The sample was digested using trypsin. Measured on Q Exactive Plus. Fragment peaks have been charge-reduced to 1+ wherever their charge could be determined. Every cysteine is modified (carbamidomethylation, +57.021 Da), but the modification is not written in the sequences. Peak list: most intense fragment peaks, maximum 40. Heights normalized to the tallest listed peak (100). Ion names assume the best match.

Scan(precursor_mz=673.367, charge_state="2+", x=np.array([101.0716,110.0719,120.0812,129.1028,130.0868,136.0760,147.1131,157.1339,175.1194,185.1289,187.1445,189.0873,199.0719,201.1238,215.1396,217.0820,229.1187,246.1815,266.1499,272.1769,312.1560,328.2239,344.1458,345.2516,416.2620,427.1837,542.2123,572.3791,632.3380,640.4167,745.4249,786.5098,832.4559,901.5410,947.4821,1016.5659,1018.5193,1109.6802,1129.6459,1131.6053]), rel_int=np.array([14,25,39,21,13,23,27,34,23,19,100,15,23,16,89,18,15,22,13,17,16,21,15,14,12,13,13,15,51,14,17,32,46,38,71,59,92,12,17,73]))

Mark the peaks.
175.1194 -> y1; 416.2620 -> y4; 632.3380 -> y6; 745.4249 -> y7; 832.4559 -> y8; 947.4821 -> y9; 1018.5193 -> y10; 1131.6053 -> y11; 215.1396 -> b2; 328.2239 -> b3; 187.1445 -> a2; 157.1339 -> internal-LA-CO; 185.1289 -> internal-LA; 189.0873 -> internal-SE-CO; 199.0719 -> internal-SE-H2O; 201.1238 -> internal-SL; 217.0820 -> internal-SE

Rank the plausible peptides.
* TLLADSLSELAGR [confident]

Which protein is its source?
UvrABC system protein C (uvrC, A0A4Q4A1Q2), residues 327 to 339 (shared; other genes: 1).

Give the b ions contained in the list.
b2 and b3.